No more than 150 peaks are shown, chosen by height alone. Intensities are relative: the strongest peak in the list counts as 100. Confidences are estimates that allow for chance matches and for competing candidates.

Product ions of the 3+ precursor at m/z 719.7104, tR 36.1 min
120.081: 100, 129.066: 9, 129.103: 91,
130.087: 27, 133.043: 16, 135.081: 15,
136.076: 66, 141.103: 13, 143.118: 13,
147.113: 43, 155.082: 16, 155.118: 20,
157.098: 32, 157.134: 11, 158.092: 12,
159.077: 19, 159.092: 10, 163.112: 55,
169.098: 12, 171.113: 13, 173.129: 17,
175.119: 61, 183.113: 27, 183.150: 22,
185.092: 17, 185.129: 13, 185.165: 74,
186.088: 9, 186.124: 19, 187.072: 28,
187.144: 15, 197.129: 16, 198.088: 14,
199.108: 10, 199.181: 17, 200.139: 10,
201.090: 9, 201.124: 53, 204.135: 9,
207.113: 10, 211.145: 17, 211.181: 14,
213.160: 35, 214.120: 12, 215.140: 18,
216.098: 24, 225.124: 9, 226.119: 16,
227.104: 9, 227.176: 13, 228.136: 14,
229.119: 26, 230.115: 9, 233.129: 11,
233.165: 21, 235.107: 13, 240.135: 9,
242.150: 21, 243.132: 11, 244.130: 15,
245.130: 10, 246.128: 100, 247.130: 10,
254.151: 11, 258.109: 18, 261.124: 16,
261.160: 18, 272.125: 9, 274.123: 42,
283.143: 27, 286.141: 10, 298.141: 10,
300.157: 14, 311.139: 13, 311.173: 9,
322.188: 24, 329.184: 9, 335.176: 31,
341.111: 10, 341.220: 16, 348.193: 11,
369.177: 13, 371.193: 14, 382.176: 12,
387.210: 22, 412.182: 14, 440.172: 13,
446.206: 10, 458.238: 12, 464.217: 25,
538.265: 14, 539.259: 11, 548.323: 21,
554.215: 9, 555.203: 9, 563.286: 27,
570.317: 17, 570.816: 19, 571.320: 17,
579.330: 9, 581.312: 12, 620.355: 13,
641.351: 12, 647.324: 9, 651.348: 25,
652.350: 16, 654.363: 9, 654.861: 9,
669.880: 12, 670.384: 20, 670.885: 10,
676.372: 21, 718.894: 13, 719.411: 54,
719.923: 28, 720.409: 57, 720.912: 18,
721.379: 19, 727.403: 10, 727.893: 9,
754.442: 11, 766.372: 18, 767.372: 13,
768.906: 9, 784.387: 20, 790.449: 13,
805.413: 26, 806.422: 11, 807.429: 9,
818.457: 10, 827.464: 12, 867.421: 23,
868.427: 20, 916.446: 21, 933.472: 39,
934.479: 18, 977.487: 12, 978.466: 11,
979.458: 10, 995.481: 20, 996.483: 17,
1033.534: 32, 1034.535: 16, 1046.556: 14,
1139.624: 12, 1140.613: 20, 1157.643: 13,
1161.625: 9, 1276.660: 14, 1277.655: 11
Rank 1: C(cam)LLAYFLDKGADELPYLR - 99%
Monoisotopic mass: 2156.0976 Da
Error: +5.4 ppm
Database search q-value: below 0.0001
Species: Homo sapiens
Measured neutral mass: 2156.109 Da
Order taken from the database: C1-L2, F6-L7, G10-D12, E13-L14, P15-L17
Ion assignments:
120.08: imm F
133.04: a1
136.08: imm Y
158.09: y1-NH3
175.12: y1
246.13: a2
247.13: a2 iso1
274.12: b2
348.19: internal LAY
382.18: internal AYF
387.21: b3
458.24: b4
548.32: y4
581.31: y10++
768.91: y13++
790.45: y6
805.41: b14++
978.47: b8-H2O
1033.53: y9
1034.54: y9 iso1
1161.63: y10
1276.66: y11
1277.66: y11 iso1
Probably co-isolated: VIQGDGVDINTLQEIVEGMK/3 at m/z 720.04, with y1 147.11, b2 213.16, y3 335.18, b3 341.22, y4 464.22, y5 563.29, y6 676.37, b8 784.39, y8 933.47, y9 1046.56

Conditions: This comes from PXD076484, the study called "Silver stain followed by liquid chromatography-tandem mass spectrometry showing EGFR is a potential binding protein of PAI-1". The material is from Homo sapiens. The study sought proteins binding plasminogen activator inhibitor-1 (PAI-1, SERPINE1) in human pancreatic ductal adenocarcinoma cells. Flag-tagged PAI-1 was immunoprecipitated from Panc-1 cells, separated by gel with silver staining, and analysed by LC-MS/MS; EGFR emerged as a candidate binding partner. Sample details: strain: Panc-1; material: pancreatic ductal adenocarcinoma cells; treatment: pull-down with bait Flag-PAI-1; extract: anti-Flag immunoprecipitate. Cleavage enzyme: trypsin. Mass spectrometer Q Exactive Plus, fragmentation HCD.